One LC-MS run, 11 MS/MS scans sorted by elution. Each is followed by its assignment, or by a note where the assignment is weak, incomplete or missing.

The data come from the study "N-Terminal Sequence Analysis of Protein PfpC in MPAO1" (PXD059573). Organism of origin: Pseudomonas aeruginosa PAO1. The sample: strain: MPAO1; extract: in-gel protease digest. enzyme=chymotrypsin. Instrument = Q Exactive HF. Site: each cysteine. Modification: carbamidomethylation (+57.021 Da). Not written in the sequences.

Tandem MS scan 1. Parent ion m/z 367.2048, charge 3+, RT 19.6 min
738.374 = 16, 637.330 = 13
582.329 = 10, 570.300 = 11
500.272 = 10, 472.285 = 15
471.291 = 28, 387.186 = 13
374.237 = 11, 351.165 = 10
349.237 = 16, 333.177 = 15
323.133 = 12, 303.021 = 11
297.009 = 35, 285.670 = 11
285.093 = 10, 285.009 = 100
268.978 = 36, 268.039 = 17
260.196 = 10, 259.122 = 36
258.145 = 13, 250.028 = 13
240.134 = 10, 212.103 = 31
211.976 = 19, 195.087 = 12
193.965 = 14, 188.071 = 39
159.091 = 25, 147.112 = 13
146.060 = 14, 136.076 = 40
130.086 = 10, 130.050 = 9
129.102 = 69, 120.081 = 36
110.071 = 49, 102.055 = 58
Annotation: imm. E = 102.055 | y(1)-H2O+ = 129.102 | y(1)-NH3+ = 130.086 | y(1)+ = 147.112 | b(2)-H2O+ = 240.134 | b(2)+ = 258.145 | y(2)+ = 260.196 | y(3)+ = 374.237 | b(3)+ = 387.186 | y(4)+ = 471.291 | b(4)+ = 500.272
Possible sequences:
- KEEIEPNLK (90%)
Formula: C48H82N12O17
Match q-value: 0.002
Source protein: Ketol-acid reductoisomerase (NADP(+)) (ilvC, Q9HVA2)
Order not fixed by the main ion series: K1-E2

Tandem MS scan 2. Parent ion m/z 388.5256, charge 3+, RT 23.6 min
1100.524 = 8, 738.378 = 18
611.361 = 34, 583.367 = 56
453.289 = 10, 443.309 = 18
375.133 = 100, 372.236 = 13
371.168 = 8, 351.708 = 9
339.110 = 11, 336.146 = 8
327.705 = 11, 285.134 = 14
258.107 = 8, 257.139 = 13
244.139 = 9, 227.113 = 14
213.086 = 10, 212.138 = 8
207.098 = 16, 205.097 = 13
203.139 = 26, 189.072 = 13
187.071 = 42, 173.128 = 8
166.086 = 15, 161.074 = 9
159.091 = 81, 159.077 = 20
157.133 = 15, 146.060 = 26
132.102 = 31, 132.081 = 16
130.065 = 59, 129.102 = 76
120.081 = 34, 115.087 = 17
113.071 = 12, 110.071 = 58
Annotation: imm. W = 159.091 | y(1)+ = 205.097 | b(2)-NH3+ = 227.113 | b(2)+ = 244.139 | b(3)+ = 372.236 | b(4)-H2O+ = 453.289
Possible sequences:
- SRKVGMANDW (65%)
- other (35%)

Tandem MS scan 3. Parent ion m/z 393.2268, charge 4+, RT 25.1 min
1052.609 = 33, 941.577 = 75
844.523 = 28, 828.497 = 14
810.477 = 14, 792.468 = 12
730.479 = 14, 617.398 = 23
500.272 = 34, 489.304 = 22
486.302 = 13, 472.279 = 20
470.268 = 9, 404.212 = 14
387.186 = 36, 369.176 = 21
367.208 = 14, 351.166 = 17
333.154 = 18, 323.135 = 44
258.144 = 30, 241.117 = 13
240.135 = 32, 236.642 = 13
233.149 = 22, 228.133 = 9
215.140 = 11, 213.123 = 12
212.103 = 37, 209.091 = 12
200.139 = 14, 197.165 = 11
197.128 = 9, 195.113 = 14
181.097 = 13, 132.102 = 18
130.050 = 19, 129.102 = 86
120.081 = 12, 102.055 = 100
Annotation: imm. E = 102.055 | y(1)+ = 132.102 | int(NL-CO) = 200.139 | int(PN) = 212.103 | y(2)-H2O+ = 215.140 | int(NL) = 228.133 | y(2)+ = 233.149 | y(5)-NH3++ = 236.642 | b(2)-H2O+ = 240.135 | b(2)-NH3+ = 241.117 | b(2)+ = 258.144 | b(3)-H2O+ = 369.176 | b(3)+ = 387.186 | y(5)-NH3+ = 472.279 | y(5)+ = 489.304 | b(4)+ = 500.272 | y(6)+ = 617.398 | y(7)+ = 730.479 | y(8)+ = 844.523 | y(9)+ = 941.577 | y(10)-H2O+ = 1052.609
Possible sequences:
- KEEIEPNLKKGATL (99%)
Formula: C69H120N18O23
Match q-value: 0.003
Source protein: Ketol-acid reductoisomerase (NADP(+)) (ilvC, Q9HVA2)
Order not fixed by the main ion series: K1-E2, K10-A12

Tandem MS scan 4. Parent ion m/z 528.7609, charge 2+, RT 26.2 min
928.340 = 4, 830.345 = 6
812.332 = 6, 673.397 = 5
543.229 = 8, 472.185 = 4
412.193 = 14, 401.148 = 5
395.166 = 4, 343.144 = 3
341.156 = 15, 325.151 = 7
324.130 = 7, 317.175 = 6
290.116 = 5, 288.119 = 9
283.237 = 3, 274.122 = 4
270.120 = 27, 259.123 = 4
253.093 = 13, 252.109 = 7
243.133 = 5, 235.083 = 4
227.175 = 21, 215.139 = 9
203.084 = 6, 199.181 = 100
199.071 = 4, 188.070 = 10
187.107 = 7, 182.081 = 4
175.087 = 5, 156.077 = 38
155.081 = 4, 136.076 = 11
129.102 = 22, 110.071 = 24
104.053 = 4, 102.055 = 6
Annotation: imm. E = 102.055 | imm. M = 104.053 | imm. H = 110.071 | y(1)+ = 156.077 | a(2)+ = 199.181 | int(AM) = 203.084 | int(IE-CO) = 215.139 | b(2)+ = 227.175 | int(IE) = 243.133 | y(2)-H2O+ = 252.109 | y(2)-NH3+ = 253.093 | y(2)+ = 270.120 | int(AMA) = 274.122 | int(ESA) = 288.119 | int(SAM) = 290.116 | y(3)-NH3+ = 324.130 | y(3)+ = 341.156 | y(4)-NH3+ = 395.166 | y(4)+ = 412.193 | y(5)+ = 543.229 | y(8)-H2O+ = 812.332 | y(8)+ = 830.345
Possible sequences:
- LIESAMAANH (99%)
Formula: C44H73N13O15S
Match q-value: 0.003
Source protein: Putative 2C-like protein phosphatase (PA4673.14, C6JW52)
Order not fixed by the main ion series: E3-A5

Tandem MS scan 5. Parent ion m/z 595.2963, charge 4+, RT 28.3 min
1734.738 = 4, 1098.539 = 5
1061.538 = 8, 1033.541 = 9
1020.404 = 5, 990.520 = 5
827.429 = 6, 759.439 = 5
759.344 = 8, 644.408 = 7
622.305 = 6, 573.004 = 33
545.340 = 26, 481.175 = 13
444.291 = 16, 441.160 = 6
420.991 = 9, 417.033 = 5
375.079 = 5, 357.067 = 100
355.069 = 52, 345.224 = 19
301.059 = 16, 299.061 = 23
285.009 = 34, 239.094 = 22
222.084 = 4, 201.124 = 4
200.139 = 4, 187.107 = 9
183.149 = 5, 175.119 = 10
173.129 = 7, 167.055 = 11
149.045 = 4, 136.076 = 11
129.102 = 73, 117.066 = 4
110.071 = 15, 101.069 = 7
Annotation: imm. Q = 101.069 | imm. H = 110.071 | a(2)+ = 117.066 | y(1)+ = 175.119 | y(3)+ = 345.224 | y(4)+ = 444.291 | y(5)+ = 545.340 | y(6)+ = 644.408 | y(7)+ = 759.439 | b(10)+ = 1020.404
Possible sequences:
- GSQGHAHACNLKDSGVDVTVGLR (90%)
Formula: C97H160N34O34S
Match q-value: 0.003
Source protein: Ketol-acid reductoisomerase (NADP(+)) (ilvC, Q9HVA2)
Order not fixed by the main ion series: G1-N10, L11-V16, G21-L22

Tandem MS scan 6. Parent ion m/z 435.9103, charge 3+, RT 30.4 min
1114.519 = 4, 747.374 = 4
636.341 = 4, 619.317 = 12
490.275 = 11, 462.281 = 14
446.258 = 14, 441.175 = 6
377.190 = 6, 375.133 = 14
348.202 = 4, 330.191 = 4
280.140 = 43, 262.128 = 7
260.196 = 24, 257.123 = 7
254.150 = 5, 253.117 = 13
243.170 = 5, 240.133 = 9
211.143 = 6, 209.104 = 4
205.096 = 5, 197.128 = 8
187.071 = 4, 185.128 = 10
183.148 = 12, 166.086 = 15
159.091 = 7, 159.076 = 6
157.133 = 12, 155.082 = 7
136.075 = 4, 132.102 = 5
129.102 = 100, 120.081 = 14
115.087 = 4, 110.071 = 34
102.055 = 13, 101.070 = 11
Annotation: imm. Q = 101.070 | imm. E = 102.055 | imm. H = 110.071 | a(2)+ = 115.087 | y(1)+ = 132.102 | y(2)-NH3+ = 243.170 | y(2)+ = 260.196 | b(3)-H2O+ = 262.128 | b(3)+ = 280.140 | int(HPI) = 348.202 | b(4)+ = 377.190 | y(4)+ = 446.258 | a(5)+ = 462.281 | b(5)+ = 490.275 | b(6)+ = 619.317 | b(7)+ = 747.374
Possible sequences:
- AAHPIEQIGEKL (99%)
Formula: C58H96N16O18
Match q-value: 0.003
Source protein: Ketol-acid reductoisomerase (NADP(+)) (ilvC, Q9HVA2)
Order not fixed by the main ion series: A1-H3, G9-E10

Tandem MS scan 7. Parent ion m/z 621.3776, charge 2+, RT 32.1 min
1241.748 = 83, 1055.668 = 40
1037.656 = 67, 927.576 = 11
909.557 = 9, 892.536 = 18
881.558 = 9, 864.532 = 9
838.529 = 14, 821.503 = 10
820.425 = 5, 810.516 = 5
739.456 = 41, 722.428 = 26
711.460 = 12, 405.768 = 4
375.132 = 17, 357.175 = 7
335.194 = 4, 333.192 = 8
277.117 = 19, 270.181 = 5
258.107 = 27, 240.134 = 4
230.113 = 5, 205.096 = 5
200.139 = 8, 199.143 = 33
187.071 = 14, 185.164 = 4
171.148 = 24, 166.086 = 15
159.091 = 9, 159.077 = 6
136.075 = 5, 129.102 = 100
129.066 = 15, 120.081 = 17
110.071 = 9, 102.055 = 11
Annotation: imm. E = 102.055 | imm. W = 159.091 | y(1)+ = 205.096 | y(2)+ = 333.192 | a(6)+ = 711.460 | b(6)-NH3+ = 722.428 | b(6)+ = 739.456 | b(7)-NH3+ = 821.503 | b(7)+ = 838.529 | b(8)-NH3+ = 892.536 | b(8)+ = 909.557 | b(9)+ = 1037.656 | precursor+ = 1241.748
Possible sequences:
- ARRLIEVAKW (90%)
Formula: C57H96N18O13
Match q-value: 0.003
Source protein: Putative 2C-like protein phosphatase (PA4673.14, C6JW52)
Order not fixed by the main ion series: A1-E6

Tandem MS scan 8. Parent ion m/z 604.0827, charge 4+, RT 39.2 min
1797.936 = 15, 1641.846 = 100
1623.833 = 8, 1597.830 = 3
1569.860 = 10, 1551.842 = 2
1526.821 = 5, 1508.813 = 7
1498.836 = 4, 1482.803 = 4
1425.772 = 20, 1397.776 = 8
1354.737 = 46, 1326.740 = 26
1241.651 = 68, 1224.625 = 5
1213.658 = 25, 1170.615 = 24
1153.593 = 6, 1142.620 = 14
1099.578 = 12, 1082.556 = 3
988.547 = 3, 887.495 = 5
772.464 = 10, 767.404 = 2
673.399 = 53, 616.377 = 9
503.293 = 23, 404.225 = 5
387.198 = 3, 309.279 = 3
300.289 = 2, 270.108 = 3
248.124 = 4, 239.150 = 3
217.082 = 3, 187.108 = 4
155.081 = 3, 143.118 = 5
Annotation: int(TD) = 217.082 | y(2)+ = 248.124 | y(3)-NH3+ = 387.198 | y(3)+ = 404.225 | y(4)+ = 503.293 | y(5)+ = 616.377 | y(6)+ = 673.399 | y(7)+ = 772.464 | y(8)+ = 887.495 | y(9)+ = 988.547 | b(11)-NH3+ = 1082.556 | b(11)+ = 1099.578 | a(12)+ = 1142.620 | b(12)-NH3+ = 1153.593 | b(12)+ = 1170.615 | a(13)+ = 1213.658 | b(13)-NH3+ = 1224.625 | b(13)+ = 1241.651 | a(14)+ = 1326.740 | b(14)+ = 1354.737 | a(15)+ = 1397.776 | b(15)+ = 1425.772 | b(16)-H2O+ = 1508.813 | b(16)+ = 1526.821 | b(17)-H2O+ = 1623.833 | b(17)+ = 1641.846 | b(19)+ = 1797.936
Possible sequences:
- SGGIRRVAGMNAALATDVGIVRTQ (99%)
Formula: C100H177N35O32S
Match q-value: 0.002
Source protein: Putative 2C-like protein phosphatase (PA4673.14, C6JW52)
Order not fixed by the main ion series: S1-N11, T23-Q24

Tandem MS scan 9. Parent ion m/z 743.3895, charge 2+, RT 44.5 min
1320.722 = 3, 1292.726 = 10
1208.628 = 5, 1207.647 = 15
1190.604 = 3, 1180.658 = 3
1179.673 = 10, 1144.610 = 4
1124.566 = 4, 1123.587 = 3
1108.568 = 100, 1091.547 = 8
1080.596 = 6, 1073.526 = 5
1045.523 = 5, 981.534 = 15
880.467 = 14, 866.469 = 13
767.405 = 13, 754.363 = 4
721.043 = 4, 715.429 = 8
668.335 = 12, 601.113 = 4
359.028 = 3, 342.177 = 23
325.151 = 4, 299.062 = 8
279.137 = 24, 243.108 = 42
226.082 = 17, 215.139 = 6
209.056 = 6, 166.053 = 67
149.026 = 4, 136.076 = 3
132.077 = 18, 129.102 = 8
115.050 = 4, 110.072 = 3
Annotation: y(1)+ = 166.053 | y(2)-CH4SO+ = 215.139 | b(2)-NH3+ = 226.082 | b(2)+ = 243.108 | y(2)+ = 279.137 | b(3)-NH3+ = 325.151 | b(3)+ = 342.177 | int(PRADLD) = 668.335 | b(8)+ = 880.467 | y(9)-CH4SO+ = 981.534 | y(9)+ = 1045.523 | b(10)-NH3+ = 1091.547 | b(10)+ = 1108.568 | y(10)+ = 1144.610 | y(11)-CH4SO+ = 1179.673 | b(11)-NH3+ = 1190.604 | b(11)+ = 1207.647 | a(12)+ = 1292.726 | b(12)+ = 1320.722
Possible sequences:
- NQVVPRADLDVIM(+15.99) (99%)
Formula: C63H108N18O21S
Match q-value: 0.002
Source protein: Ketol-acid reductoisomerase (NADP(+)) (ilvC, Q9HVA2)
Order not fixed by the main ion series: N1-Q2, P5-D8, L9-D10

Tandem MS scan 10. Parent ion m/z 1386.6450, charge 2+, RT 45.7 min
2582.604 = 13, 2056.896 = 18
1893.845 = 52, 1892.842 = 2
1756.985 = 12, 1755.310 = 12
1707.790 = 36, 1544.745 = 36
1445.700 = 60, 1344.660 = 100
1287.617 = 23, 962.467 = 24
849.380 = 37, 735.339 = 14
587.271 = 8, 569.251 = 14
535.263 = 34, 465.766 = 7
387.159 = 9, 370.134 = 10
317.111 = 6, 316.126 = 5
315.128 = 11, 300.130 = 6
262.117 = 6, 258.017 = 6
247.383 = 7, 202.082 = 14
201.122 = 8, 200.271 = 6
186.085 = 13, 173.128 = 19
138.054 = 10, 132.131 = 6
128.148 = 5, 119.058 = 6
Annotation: a(2)+ = 173.128 | int(NA) = 186.085 | b(2)+ = 201.122 | int(SN) = 202.082 | int(NNA) = 300.130 | int(NAE) = 315.128 | int(SNNA) = 387.159 | y(5)+ = 535.263 | b(6)+ = 587.271 | y(7)+ = 735.339 | y(8)+ = 849.380 | y(9)+ = 962.467 | y(12)+ = 1287.617 | y(13)+ = 1344.660 | y(14)+ = 1445.700 | y(15)+ = 1544.745
Possible sequences:
- SISNNAEYGEYVTGPEVINAESRAAM (90%)
Formula: C117H182N32O44S
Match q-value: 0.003
Source protein: Ketol-acid reductoisomerase (NADP(+)) (ilvC, Q9HVA2)
Order not fixed by the main ion series: S1-I2, S3-A6, E7-Y11, P15-V17, A20-E21, S22-M26

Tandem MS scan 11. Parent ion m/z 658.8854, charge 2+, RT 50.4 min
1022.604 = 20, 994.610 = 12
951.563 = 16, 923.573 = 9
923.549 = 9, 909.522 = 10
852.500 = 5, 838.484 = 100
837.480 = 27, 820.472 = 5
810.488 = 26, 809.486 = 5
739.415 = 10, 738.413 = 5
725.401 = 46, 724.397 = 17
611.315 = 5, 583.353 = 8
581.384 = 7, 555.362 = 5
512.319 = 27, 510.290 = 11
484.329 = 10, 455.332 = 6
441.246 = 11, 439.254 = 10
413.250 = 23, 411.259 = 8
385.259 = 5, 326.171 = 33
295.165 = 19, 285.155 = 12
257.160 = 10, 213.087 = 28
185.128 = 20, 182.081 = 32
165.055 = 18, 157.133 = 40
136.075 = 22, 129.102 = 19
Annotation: imm. Y = 136.075 | y(1)+ = 182.081 | int(GGGI) = 285.155 | y(2)+ = 295.165 | int(IPD) = 326.171 | int(IPDL) = 439.254 | int(PDLIA) = 510.290 | b(6)+ = 512.319 | b(8)+ = 724.397 | b(8)+ isotope = 725.401 | a(9)+ = 809.486 | a(9)+ isotope = 810.488 | b(9)+ = 837.480 | b(9)+ isotope = 838.484
Possible sequences:
- VKGGGIPDLIAIY with an M+1 precursor (90%)
Formula: C62H102N14O17
Source protein: Ketol-acid reductoisomerase (NADP(+)) (ilvC, Q9HVA2)
Order not fixed by the main ion series: V1-I6, P7-D8, I10-A11